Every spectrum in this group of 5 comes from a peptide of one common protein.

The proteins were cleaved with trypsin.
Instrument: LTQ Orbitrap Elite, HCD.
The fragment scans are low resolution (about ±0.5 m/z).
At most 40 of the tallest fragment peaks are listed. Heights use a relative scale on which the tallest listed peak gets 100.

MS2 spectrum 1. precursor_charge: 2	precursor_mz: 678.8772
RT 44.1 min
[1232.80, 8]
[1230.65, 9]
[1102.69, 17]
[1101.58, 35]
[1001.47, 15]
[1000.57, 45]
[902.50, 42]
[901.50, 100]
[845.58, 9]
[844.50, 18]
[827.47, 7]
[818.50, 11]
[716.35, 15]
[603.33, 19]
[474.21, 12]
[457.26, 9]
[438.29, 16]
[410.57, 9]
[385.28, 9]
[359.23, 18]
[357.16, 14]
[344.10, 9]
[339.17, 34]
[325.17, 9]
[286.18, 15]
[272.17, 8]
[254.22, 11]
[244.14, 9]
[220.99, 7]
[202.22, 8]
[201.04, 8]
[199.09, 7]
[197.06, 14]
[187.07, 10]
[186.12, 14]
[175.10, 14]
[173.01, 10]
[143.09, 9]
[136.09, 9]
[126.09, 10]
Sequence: AALTVGQLEDAIR
Posterior probability: 99%
Labelled peaks:
175.10 → y1
359.23 → y3
474.21 → y4
603.33 → y5
716.35 → y6
844.50 → y7
901.50 → y8
1000.57 → y9
1101.58 → y10
143.09 → b2
357.16 → b4
457.26 → y4-NH3
827.47 → y7-NH3
126.09 → b2-NH3
339.17 → b4-H2O
438.29 → b5-H2O
845.58 → y7+i
902.50 → y8+i
1001.47 → y9+i
1102.69 → y10+i

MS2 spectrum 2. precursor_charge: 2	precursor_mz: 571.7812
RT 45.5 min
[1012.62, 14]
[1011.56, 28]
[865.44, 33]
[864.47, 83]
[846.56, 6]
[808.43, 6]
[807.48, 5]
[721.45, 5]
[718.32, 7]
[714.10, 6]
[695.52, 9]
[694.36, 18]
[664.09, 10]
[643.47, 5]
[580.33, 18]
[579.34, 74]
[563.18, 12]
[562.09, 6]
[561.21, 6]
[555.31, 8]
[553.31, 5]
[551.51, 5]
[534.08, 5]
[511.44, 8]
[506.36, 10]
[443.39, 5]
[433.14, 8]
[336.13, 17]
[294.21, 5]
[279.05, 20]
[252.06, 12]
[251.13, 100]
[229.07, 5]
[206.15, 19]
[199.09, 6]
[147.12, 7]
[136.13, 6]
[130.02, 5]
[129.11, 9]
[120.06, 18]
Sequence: MFGLDPSTFK
Posterior probability: 99%
Labelled peaks:
147.12 → y1
294.21 → y2
579.34 → y5
694.36 → y6
807.48 → y7
864.47 → y8
433.14 → y8^2
1011.56 → y9
506.36 → y9^2
279.05 → b2
336.13 → b3
129.11 → y1-H2O
846.56 → y8-H2O
251.13 → a2
120.06 → imm F
580.33 → y5+i
695.52 → y6+i
865.44 → y8+i
1012.62 → y9+i

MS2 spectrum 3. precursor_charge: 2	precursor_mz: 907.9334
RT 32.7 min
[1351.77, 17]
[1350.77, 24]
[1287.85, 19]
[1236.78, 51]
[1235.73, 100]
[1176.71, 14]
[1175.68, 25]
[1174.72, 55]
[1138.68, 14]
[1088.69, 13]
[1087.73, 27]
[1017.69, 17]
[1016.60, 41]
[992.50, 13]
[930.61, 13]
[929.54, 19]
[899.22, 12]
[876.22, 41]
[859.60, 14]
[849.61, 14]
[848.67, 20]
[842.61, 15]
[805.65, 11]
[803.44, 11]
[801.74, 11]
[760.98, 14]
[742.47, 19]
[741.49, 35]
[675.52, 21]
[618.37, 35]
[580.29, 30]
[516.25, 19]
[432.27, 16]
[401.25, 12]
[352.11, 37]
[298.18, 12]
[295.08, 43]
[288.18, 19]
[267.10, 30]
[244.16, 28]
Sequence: M[Oxidation]FGLDPSTFKQSDTPK
Posterior probability: 98%
Labelled peaks:
244.16 → y2
675.52 → y6
803.44 → y7
1138.68 → y10
1235.73 → y11
618.37 → y11^2
1350.77 → y12
760.98 → y14^2
295.08 → b2
352.11 → b3
580.29 → b5
267.10 → a2
899.22 → prec-H2O^2
1236.78 → y11+i
1351.77 → y12+i

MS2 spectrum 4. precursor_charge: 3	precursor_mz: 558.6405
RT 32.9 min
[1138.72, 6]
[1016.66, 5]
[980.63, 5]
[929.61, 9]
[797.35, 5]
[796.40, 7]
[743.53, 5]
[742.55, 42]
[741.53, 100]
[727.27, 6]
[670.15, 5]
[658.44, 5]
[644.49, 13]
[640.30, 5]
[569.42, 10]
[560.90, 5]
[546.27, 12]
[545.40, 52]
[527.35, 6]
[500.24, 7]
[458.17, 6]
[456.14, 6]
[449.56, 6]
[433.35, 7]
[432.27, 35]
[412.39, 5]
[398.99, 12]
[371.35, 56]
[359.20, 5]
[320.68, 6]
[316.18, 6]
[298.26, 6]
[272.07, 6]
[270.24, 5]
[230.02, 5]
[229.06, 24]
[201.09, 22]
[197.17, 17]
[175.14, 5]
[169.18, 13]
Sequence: VESALSASSTPVIGTVR
Posterior probability: 99%
Labelled peaks:
175.14 → y1
432.27 → y4
545.40 → y5
644.49 → y6
741.53 → y7
371.35 → y7^2
929.61 → y9
1016.66 → y10
229.06 → b2
316.18 → b3
500.24 → b5
658.44 → b7
527.35 → y5-H2O
298.26 → b3-H2O
569.42 → b6-H2O
640.30 → b7-H2O
201.09 → a2
359.20 → a4
433.35 → y4+i
546.27 → y5+i
742.55 → y7+i

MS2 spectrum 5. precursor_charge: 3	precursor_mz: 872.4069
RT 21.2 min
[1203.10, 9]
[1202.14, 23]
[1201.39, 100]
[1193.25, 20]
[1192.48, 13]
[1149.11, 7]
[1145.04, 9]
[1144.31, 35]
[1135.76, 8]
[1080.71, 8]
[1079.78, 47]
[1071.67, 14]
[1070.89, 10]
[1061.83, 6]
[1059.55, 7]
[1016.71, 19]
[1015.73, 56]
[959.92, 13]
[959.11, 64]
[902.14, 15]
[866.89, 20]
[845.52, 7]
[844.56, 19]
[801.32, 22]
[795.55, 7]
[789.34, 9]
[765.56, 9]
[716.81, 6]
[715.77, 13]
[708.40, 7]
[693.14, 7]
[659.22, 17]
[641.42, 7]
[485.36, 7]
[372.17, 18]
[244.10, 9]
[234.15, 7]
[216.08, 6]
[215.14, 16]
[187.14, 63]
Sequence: TINEQLNDSAVNEKTNSGYSSESK
Posterior probability: 99%
Labelled peaks:
234.15 → y2
844.56 → y8
1059.55 → y10
659.22 → y12^2
765.56 → y14^2
902.14 → y17^2
1079.78 → y20^2
1144.31 → y21^2
1201.39 → y22^2
215.14 → b2
1070.89 → y20-H2O^2
795.55 → b7-H2O
641.42 → b12-H2O^2
187.14 → a2
801.32 → y15^2 or y22^3
1015.73 → y19^2 or b9
866.89 → prec-H2O^3
845.52 → y8+i

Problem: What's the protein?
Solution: Uncharacterized protein (Ccel_0835, B8I8H9, Ruminiclostridium cellulolyticum).

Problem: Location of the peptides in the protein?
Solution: MFGLDPSTFK (52-61), MFGLDPSTFKQSDTPK (52-67), AALTVGQLEDAIR (70-82), TINEQLNDSAVNEKTNSGYSSESK (83-106), VESALSASSTPVIGTVR (124-140).

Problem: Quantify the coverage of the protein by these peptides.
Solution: 70 of 257 residues; coverage 27%.